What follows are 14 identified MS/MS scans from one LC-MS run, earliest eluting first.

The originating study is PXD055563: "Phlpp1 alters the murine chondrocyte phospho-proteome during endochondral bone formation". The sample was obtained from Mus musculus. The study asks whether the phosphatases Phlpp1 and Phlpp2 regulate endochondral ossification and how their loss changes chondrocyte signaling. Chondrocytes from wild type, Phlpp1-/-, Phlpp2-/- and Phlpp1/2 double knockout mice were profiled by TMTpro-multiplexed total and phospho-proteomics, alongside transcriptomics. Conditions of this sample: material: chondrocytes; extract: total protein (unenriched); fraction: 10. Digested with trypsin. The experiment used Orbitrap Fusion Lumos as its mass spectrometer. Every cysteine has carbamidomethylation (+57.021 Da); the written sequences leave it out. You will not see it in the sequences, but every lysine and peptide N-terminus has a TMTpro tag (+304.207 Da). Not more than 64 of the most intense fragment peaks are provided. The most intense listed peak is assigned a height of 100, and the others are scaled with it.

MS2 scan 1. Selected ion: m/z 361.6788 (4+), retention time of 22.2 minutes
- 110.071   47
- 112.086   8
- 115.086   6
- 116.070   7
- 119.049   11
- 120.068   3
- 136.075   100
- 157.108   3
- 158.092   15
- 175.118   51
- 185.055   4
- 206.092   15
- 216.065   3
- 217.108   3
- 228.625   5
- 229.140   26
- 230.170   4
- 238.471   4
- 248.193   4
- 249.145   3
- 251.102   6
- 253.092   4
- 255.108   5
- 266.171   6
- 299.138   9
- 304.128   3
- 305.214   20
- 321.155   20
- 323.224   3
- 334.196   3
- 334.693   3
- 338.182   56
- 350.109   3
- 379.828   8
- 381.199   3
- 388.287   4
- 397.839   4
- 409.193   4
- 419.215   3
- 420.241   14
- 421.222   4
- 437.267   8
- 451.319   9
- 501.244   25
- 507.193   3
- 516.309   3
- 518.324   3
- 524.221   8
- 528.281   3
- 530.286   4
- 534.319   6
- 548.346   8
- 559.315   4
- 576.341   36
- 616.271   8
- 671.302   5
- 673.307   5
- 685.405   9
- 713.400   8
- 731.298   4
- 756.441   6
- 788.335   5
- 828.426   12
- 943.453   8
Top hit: DRHDDYYR
Posterior probability: 99%
Intensity explained: 69%
Source protein: Cleavage and polyadenylation specificity factor subunit 6 (Cpsf6, Q6NVF9)
Location: 515-522
Explained peaks: 175.118 is y1 | 338.182 is y2 | 501.244 is y3 | 616.271 is y4 | 731.298 is y5 | 420.241 is b1 | 576.341 is b2 | 713.400 is b3 | 238.471 is b3+++ | 828.426 is b4 | 943.453 is b5 | 157.108 is y1-H2O | 158.092 is y1-NH3 | 321.155 is y2-NH3 | 559.315 is b2-NH3 | 548.346 is a2 | 685.405 is a3 | 253.092 is int. HD | 409.193 is int. RHD | 524.221 is int. RHDD | 110.071 is imm(H) | 112.086 is imm(R-NH3) | 136.075 is imm(Y) | 305.214 is whole tag

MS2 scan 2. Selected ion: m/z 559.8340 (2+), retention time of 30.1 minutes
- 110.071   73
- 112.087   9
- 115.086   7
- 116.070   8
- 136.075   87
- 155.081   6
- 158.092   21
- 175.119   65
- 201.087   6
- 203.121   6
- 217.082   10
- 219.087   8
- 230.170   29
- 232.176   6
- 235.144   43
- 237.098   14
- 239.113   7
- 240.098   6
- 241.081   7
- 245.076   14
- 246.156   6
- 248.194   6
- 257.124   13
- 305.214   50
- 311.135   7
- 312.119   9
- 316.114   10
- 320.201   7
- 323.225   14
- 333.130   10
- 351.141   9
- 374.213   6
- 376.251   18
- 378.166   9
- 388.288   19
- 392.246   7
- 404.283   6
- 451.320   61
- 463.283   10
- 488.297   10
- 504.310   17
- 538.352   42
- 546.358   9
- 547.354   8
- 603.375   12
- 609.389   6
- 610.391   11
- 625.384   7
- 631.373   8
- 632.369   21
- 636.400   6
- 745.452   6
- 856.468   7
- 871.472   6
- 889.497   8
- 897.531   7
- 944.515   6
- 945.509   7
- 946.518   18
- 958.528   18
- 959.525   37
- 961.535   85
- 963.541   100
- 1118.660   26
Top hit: AQQIQAR
Posterior probability: 90%
Intensity explained: 20%
Source protein: Deoxyribose-phosphate aldolase (Dera, Q91YP3)
Location: 29-35
Explained peaks: 175.119 is y1 | 246.156 is y2 | 374.213 is y3 | 376.251 is b1 | 504.310 is b2 | 632.369 is b3 | 745.452 is b4 | 158.092 is y1-NH3 | 1118.660 is prec | 112.087 is imm(R-NH3) | 305.214 is whole tag

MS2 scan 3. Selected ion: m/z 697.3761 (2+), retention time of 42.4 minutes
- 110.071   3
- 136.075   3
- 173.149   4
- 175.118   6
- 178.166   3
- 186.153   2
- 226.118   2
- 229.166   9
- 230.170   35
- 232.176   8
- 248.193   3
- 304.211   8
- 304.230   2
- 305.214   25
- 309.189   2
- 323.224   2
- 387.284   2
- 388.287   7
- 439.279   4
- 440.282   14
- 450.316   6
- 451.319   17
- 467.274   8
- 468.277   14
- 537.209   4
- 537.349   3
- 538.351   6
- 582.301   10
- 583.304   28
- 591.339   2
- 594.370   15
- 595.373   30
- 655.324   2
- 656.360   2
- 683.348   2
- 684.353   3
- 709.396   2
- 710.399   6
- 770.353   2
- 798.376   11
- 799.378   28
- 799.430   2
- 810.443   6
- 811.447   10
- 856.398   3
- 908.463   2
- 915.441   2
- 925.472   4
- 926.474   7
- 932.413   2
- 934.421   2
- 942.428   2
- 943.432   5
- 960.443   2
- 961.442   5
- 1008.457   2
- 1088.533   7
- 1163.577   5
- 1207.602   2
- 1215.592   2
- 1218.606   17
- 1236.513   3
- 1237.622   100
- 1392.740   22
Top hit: YDTDGSK
Posterior probability: 99%
Intensity explained: 37%
Source protein: Actin-related protein 3 (Actr3, Q99JY9)
Location: 245-251
Explained peaks: 451.319 is y1 | 538.351 is y2 | 595.373 is y3 | 710.399 is y4 | 811.447 is y5 | 926.474 is y6 | 468.277 is b1 | 583.304 is b2 | 684.353 is b3 | 799.378 is b4 | 856.398 is b5 | 943.432 is b6 | 908.463 is y6-H2O | 440.282 is a1 | 656.360 is a3 | 915.441 is a6 | 136.075 is imm(Y) | 305.214 is whole tag

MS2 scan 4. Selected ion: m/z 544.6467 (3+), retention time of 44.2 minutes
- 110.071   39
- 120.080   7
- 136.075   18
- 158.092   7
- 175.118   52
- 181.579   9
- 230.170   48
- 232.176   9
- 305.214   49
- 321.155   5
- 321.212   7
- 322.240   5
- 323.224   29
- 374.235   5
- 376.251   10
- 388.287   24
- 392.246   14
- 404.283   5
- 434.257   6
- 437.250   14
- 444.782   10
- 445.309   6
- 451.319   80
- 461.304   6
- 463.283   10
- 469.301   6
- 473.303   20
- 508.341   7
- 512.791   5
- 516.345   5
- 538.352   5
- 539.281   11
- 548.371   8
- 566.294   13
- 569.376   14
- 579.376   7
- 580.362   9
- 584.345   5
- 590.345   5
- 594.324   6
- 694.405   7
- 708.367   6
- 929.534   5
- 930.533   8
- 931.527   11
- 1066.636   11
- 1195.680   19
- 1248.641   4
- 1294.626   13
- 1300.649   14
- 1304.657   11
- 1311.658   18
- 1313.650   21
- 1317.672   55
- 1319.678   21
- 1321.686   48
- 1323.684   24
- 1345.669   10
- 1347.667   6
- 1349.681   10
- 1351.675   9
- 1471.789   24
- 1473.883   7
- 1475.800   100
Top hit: EKAEEVYR
Posterior probability: 90%
Intensity explained: 19%
Source protein: Charged multivesicular body protein 7 (Chmp7, Q8R1T1)
Location: 158-165
Explained peaks: 175.118 is y1 | 437.250 is y3 | 566.294 is y4 | 434.257 is b1 | 469.301 is b3++ | 1066.636 is b4 | 1195.680 is b5 | 158.092 is y1-NH3 | 321.155 is y2-NH3 | 136.075 is imm(Y) | 305.214 is whole tag

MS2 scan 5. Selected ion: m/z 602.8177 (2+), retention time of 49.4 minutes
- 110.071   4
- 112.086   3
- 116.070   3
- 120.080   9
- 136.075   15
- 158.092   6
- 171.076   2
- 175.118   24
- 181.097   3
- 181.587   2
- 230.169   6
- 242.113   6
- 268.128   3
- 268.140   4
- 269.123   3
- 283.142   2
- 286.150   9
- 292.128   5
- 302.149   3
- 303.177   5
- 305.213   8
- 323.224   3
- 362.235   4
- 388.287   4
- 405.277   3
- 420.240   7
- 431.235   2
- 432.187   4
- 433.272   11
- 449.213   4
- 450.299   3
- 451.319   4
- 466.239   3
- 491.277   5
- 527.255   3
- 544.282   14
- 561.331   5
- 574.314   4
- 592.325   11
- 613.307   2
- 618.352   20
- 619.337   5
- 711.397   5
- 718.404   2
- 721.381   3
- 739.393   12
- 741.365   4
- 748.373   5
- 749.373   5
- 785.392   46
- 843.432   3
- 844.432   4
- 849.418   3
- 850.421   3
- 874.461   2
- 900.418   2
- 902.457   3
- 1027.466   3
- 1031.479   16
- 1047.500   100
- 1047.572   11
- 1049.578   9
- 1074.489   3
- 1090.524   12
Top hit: DATFYQR
Posterior probability: 99%
Intensity explained: 37%
Source protein: Protein KRI1 homolog (Kri1, Q8VDQ9)
Location: 84-90
Explained peaks: 175.118 is y1 | 303.177 is y2 | 466.239 is y3 | 613.307 is y4 | 785.392 is y6 | 420.240 is b1 | 491.277 is b2 | 592.325 is b3 | 739.393 is b4 | 902.457 is b5 | 158.092 is y1-NH3 | 286.150 is y2-NH3 | 449.213 is y3-NH3 | 574.314 is b3-H2O | 721.381 is b4-H2O | 711.397 is a4 | 874.461 is a5 | 112.086 is imm(R-NH3) | 120.080 is imm(F) | 136.075 is imm(Y) | 305.213 is whole tag

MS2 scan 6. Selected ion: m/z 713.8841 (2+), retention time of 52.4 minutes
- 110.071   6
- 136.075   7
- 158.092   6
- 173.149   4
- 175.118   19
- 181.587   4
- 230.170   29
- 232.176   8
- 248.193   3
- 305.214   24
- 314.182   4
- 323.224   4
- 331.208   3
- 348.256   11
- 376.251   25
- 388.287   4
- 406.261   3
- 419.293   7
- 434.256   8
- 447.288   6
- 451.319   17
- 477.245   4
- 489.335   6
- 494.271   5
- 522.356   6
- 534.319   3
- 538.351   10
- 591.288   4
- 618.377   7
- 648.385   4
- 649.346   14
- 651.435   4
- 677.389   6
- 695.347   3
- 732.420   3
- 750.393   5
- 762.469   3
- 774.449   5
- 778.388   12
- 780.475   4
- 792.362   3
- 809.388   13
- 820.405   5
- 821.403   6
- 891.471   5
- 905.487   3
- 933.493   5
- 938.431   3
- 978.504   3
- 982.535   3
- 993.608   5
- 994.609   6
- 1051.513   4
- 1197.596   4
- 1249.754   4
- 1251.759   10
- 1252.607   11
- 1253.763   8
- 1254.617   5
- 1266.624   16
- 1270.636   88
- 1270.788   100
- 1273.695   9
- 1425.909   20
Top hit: ALENSNYGVR
Posterior probability: 99%
Intensity explained: 24%
Source protein: HEAT repeat-containing protein 5B (Heatr5b, Q8C547)
Location: 226-235
Explained peaks: 175.118 is y1 | 331.208 is y3 | 494.271 is y4 | 695.347 is y6 | 809.388 is y7 | 938.431 is y8 | 1051.513 is y9 | 376.251 is b1 | 489.335 is b2 | 618.377 is b3 | 732.420 is b4 | 933.493 is b6 | 158.092 is y1-NH3 | 314.182 is y3-NH3 | 477.245 is y4-NH3 | 591.288 is y5-NH3 | 792.362 is y7-NH3 | 348.256 is a1 | 136.075 is imm(Y) | 305.214 is whole tag

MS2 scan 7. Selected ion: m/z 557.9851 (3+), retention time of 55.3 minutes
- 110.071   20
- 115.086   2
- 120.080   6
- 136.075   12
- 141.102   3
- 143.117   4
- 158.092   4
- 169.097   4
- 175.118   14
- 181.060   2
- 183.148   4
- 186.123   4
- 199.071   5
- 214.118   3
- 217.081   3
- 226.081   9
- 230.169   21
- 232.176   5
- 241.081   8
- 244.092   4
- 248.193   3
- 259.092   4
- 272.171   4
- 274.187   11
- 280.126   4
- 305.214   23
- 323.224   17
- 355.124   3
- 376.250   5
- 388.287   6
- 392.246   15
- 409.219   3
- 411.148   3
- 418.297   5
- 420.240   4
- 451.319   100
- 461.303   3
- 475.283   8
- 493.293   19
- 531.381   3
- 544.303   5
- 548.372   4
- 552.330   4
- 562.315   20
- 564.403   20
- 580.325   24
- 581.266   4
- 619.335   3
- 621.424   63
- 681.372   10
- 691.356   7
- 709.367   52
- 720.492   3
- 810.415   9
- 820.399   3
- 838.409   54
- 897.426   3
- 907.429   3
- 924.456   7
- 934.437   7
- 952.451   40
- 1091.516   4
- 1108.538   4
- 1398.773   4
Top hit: STSEENVGIK
Posterior probability: 99%
Intensity explained: 73%
Source protein: Glomulin (Glmn, Q8BZM1)
Location: 587-596
Explained peaks: 451.319 is y1 | 564.403 is y2 | 621.424 is y3 | 720.492 is y4 | 392.246 is b1 | 493.293 is b2 | 580.325 is b3 | 709.367 is b4 | 838.409 is b5 | 952.451 is b6 | 1108.538 is b8 | 475.283 is b2-H2O | 562.315 is b3-H2O | 691.356 is b4-H2O | 820.399 is b5-H2O | 934.437 is b6-H2O | 1091.516 is b8-NH3 | 552.330 is a3 | 681.372 is a4 | 810.415 is a5 | 924.456 is a6 | 186.123 is int. NV-CO | 199.071 is int. SE-H2O | 214.118 is int. NV | 217.081 is int. SE | 226.081 is int. EN-H2O | 241.081 is int. EE-H2O | 244.092 is int. EN | 259.092 is int. EE | 305.214 is whole tag

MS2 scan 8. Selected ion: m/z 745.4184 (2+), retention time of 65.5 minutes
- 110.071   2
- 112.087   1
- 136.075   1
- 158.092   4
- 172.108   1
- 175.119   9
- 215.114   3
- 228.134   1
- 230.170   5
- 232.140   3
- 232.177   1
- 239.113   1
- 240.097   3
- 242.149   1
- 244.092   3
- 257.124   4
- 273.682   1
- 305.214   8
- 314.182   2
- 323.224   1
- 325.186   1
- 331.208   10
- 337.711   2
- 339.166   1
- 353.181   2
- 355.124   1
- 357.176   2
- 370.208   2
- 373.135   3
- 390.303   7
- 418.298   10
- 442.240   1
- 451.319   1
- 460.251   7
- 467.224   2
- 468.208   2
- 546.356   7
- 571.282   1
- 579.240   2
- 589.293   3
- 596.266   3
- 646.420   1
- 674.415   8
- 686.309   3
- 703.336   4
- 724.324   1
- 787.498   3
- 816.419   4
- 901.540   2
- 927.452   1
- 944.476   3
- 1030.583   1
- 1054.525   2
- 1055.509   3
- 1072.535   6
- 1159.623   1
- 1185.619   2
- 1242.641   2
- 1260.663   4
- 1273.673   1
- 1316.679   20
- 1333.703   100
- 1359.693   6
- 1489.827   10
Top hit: IQQLNEEVGR
Posterior probability: 99%
Intensity explained: 43%
Source protein: Nucleoprotein TPR (Tpr, F6ZDS4)
Location: 1442-1451
Explained peaks: 175.119 is y1 | 232.140 is y2 | 331.208 is y3 | 460.251 is y4 | 589.293 is y5 | 703.336 is y6 | 816.419 is y7 | 944.476 is y8 | 1072.535 is y9 | 418.298 is b1 | 546.356 is b2 | 674.415 is b3 | 787.498 is b4 | 901.540 is b5 | 1030.583 is b6 | 1159.623 is b7 | 158.092 is y1-NH3 | 215.114 is y2-NH3 | 314.182 is y3-NH3 | 442.240 is y4-H2O | 571.282 is y5-H2O | 686.309 is y6-NH3 | 927.452 is y8-NH3 | 1054.525 is y9-H2O | 1055.509 is y9-NH3 | 390.303 is a1 | 646.420 is a3 | 1489.827 is prec | 339.166 is int. LNE-H2O | 355.124 is int. NEE-H2O | 357.176 is int. LNE | 370.208 is int. QQL | 373.135 is int. NEE | 112.087 is imm(R-NH3) | 305.214 is whole tag

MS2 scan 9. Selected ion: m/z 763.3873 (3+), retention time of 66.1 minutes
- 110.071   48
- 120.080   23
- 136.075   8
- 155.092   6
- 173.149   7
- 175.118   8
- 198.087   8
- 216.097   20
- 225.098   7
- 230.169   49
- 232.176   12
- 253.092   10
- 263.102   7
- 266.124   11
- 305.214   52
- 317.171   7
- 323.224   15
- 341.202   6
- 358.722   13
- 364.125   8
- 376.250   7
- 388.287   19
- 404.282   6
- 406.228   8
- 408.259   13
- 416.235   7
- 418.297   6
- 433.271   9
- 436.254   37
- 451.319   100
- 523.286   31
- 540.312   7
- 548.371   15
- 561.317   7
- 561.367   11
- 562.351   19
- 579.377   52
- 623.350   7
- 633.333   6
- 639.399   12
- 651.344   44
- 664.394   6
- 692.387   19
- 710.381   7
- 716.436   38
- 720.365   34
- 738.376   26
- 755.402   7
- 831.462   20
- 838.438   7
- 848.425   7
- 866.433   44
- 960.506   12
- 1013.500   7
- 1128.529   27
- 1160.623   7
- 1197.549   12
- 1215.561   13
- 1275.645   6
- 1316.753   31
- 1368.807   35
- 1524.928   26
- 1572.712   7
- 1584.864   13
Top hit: MSQSQFDSLEDHQK
Posterior probability: 99%
Intensity explained: 69%
Source protein: DnaJ homolog subfamily C member 25 (Dnajc25, A2ALW5)
Location: 289-302
Explained peaks: 451.319 is y1 | 579.377 is y2 | 716.436 is y3 | 358.722 is y3++ | 831.462 is y4 | 416.235 is y4++ | 960.506 is y5 | 1160.623 is y7 | 1275.645 is y8 | 436.254 is b1 | 523.286 is b2 | 651.344 is b3 | 738.376 is b4 | 866.433 is b5 | 1013.500 is b6 | 1128.529 is b7 | 1215.561 is b8 | 1572.712 is b11 | 561.367 is y2-H2O | 562.351 is y2-NH3 | 633.333 is b3-H2O | 720.365 is b4-H2O | 848.425 is b5-H2O | 1197.549 is b8-H2O | 408.259 is a1 | 623.350 is a3 | 710.381 is a4 | 838.438 is a5 | 198.087 is int. SQ-H2O | 216.097 is int. SQ | 225.098 is int. DH-CO | 253.092 is int. DH | 263.102 is int. FD | 266.124 is int. HQ | 110.071 is imm(H) | 120.080 is imm(F) | 305.214 is whole tag

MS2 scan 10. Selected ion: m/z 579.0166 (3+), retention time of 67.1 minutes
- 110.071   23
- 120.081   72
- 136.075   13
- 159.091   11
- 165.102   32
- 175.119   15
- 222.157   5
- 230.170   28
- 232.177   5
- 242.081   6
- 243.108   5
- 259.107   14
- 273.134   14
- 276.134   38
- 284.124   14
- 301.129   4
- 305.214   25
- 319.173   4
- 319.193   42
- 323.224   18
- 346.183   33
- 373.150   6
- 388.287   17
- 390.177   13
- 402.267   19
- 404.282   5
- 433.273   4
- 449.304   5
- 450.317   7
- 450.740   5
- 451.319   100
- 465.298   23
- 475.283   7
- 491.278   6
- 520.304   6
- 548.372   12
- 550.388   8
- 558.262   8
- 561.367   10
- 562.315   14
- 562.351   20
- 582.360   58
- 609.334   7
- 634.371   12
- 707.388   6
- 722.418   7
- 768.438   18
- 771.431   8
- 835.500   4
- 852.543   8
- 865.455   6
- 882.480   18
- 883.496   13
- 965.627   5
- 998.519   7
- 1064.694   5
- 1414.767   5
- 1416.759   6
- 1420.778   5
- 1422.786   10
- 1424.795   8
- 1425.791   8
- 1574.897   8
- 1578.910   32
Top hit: KDLVLPDGNR
Posterior probability: 90%
Intensity explained: 12%
Source protein: RNA-binding protein 5 (Rbm5, Q91YE7)
Location: 318-327
Explained peaks: 175.119 is y1 | 346.183 is y3 | 558.262 is y5 | 883.496 is y8 | 998.519 is y9 | 852.543 is b2 | 965.627 is b3 | 1064.694 is b4 | 305.214 is whole tag

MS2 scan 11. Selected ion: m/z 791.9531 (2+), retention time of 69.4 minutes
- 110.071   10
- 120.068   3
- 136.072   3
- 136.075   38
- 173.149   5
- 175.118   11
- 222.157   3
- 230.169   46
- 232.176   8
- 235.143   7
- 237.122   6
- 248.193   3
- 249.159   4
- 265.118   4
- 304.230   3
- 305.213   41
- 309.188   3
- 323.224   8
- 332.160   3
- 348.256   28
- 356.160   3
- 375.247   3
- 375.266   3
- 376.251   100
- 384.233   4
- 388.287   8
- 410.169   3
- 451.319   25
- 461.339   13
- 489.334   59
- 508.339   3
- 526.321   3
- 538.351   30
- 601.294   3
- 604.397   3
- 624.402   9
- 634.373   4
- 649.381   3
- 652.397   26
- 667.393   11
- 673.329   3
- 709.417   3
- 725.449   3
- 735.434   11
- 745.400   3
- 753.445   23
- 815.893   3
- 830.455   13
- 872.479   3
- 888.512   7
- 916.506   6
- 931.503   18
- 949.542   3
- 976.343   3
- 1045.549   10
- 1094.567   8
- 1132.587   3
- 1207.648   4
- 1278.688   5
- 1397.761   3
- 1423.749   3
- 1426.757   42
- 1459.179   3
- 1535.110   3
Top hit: ALYTYESK
Posterior probability: 99%
Intensity explained: 68%
Source protein: MKIAA0225 protein (Nup205, Q6ZQG1)
Location: 1608-1615
Explained peaks: 451.319 is y1 | 538.351 is y2 | 667.393 is y3 | 830.455 is y4 | 931.503 is y5 | 1094.567 is y6 | 1207.648 is y7 | 376.251 is b1 | 489.334 is b2 | 652.397 is b3 | 753.445 is b4 | 916.506 is b5 | 1045.549 is b6 | 1132.587 is b7 | 649.381 is y3-H2O | 735.434 is b4-H2O | 348.256 is a1 | 461.339 is a2 | 624.402 is a3 | 725.449 is a4 | 888.512 is a5 | 237.122 is int. YT-CO | 265.118 is int. YT | 136.075 is imm(Y) | 305.213 is whole tag

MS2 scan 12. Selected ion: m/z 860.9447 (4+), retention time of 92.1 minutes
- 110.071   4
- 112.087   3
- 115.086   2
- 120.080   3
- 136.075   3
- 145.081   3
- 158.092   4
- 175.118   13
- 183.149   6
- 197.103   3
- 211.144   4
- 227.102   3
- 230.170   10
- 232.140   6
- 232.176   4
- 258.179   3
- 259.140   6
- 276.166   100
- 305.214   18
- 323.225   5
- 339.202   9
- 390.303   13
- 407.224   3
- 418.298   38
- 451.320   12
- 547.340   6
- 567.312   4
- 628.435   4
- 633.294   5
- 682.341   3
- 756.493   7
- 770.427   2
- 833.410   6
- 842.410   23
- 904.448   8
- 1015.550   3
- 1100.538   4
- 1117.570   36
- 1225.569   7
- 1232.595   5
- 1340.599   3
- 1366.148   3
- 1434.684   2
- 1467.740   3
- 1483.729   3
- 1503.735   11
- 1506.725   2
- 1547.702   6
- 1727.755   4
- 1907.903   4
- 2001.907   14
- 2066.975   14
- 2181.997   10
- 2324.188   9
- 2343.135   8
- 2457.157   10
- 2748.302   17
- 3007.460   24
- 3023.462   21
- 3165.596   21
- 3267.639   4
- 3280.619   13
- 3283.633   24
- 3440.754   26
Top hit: LPLQLDDAIRPEVEGEEDGRATVNQDTR
Posterior probability: 90%
Intensity explained: 62%
Source protein: Aspartate--tRNA ligase, cytoplasmic (Dars1, Q922B2)
Location: 152-179
Explained peaks: 175.118 is y1 | 276.166 is y2 | 633.294 is y5 | 833.410 is y7 | 904.448 is y8 | 1117.570 is y10 | 1232.595 is y11 | 1547.702 is y14 | 2001.907 is y18 | 2457.157 is y22 | 3023.462 is y27 | 418.298 is b1 | 628.435 is b3 | 756.493 is b4 | 2324.188 is b18 | 3165.596 is b26 | 158.092 is y1-NH3 | 259.140 is y2-NH3 | 1100.538 is y10-NH3 | 390.303 is a1 | 3440.754 is prec | 183.149 is int. PL-CO | 211.144 is int. PL | 227.102 is int. PE | 339.202 is int. PLQ | 567.312 is int. PLQLD | 682.341 is int. PLQLDD | 112.087 is imm(R-NH3) | 305.214 is whole tag

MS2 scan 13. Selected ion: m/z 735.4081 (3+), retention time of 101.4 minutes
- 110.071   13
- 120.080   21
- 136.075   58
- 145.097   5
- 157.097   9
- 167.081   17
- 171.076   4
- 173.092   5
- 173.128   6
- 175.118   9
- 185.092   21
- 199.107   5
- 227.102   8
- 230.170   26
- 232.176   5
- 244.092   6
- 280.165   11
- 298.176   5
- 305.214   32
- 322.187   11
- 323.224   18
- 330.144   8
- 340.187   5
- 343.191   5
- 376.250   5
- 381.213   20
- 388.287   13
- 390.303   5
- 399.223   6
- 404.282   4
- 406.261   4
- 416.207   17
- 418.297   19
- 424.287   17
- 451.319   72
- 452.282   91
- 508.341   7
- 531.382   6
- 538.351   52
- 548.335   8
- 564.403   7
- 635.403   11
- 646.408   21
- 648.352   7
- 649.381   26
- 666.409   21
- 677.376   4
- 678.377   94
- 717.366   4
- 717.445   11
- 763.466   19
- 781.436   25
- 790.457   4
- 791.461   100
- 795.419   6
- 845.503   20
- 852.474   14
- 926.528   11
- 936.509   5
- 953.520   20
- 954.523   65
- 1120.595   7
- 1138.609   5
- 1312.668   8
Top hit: FPEIYPSITADQSK
Posterior probability: 99%
Intensity explained: 73%
Source protein: Aryl hydrocarbon receptor nuclear translocator (Arnt, P53762)
Location: 559-572
Explained peaks: 451.319 is y1 | 538.351 is y2 | 666.409 is y3 | 781.436 is y4 | 852.474 is y5 | 953.520 is y6 | 452.282 is b1 | 678.377 is b3 | 791.461 is b4 | 954.523 is b5 | 1138.609 is b7 | 649.381 is y3-NH3 | 936.509 is b5-H2O | 1120.595 is b7-H2O | 424.287 is a1 | 763.466 is a4 | 926.528 is a5 | 145.097 is int. TA-CO | 157.097 is int. PS-CO | 167.081 is int. PS-H2O | 173.092 is int. TA | 185.092 is int. PS | 199.107 is int. PE-CO | 227.102 is int. PE | 244.092 is int. DQ | 280.165 is int. PSI-H2O | 298.176 is int. PSI | 340.187 is int. PEI | 399.223 is int. PSIT | 120.080 is imm(F) | 136.075 is imm(Y) | 305.214 is whole tag

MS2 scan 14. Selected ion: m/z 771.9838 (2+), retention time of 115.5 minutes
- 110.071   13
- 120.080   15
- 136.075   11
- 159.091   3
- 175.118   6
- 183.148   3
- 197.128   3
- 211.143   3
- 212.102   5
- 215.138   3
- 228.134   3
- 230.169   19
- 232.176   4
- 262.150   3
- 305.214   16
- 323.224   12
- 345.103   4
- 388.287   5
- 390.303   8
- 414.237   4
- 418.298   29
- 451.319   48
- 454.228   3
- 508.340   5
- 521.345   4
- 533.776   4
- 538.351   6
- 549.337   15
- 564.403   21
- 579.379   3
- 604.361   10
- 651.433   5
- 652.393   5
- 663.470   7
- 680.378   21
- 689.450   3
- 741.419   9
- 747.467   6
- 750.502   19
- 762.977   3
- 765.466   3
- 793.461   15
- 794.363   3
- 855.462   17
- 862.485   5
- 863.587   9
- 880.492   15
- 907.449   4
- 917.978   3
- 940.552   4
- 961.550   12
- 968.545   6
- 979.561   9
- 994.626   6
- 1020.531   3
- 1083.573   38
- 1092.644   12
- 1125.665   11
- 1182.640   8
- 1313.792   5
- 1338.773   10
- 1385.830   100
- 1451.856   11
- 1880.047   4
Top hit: IMMLSVLK
Posterior probability: 99%
Intensity explained: 42%
Source protein: UDP-glucose:glycoprotein glucosyltransferase 1 (Uggt1, Q6P5E4)
Location: 1273-1280
Explained peaks: 451.319 is y1 | 564.403 is y2 | 663.470 is y3 | 750.502 is y4 | 863.587 is y5 | 994.626 is y6 | 1125.665 is y7 | 418.298 is b1 | 549.337 is b2 | 680.378 is b3 | 793.461 is b4 | 880.492 is b5 | 979.561 is b6 | 1092.644 is b7 | 862.485 is b5-H2O | 961.550 is b6-H2O | 390.303 is a1 | 521.345 is a2 | 765.466 is a4 | 762.977 is prec-H2O++ | 305.214 is whole tag